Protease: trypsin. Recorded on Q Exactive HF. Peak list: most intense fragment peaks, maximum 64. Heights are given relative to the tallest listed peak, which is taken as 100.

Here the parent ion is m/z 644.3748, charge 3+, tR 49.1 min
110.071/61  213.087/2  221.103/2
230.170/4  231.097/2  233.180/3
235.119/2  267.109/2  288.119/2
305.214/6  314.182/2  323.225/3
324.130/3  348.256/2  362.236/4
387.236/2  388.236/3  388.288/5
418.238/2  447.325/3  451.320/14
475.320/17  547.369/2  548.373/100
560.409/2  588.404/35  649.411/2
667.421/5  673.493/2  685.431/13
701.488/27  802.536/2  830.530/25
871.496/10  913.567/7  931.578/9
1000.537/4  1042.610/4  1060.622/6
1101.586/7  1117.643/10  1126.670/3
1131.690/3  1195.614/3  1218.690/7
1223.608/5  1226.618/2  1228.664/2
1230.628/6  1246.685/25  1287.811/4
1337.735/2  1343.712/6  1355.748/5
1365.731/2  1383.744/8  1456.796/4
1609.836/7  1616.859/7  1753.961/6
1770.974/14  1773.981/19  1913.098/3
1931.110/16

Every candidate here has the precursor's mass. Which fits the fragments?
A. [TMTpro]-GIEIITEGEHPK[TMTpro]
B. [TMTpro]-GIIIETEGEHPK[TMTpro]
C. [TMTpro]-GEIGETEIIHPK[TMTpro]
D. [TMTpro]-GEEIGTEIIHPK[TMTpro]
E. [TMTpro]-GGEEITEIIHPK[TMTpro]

B, i.e. [TMTpro]-GIIIETEGEHPK[TMTpro]. Counting the matched b and y ions gives 15 for A, 19 for B, 6 for C, 6 for D and 6 for E.

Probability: 99%
Peak annotations:
548.373 → y2
110.071 → imm H
588.404 → b3
701.488 → b4
830.530 → b5
1246.685 → b9
475.320 → b2
1931.110 → p
451.320 → y1
685.431 → y3
1117.643 → b8
871.496 → y5
931.578 → b6
1383.744 → b10
1218.690 → a9
913.567 → b6-18
1101.586 → y7
1343.712 → y9
305.214 → intact tag
1060.622 → b7
1230.628 → y8
667.421 → y3-18
1355.748 → a10
1456.796 → y10
362.236 → b1
1042.610 → b7-18
1000.537 → y6
447.325 → a2
324.130 → GEH internal
213.087 → ET-18 internal
560.409 → a3
288.119 → TEG internal
231.097 → ET internal
235.119 → HP internal
673.493 → a4
802.536 → a5
1365.731 → b10-18
267.109 → EH internal
1228.664 → b9-18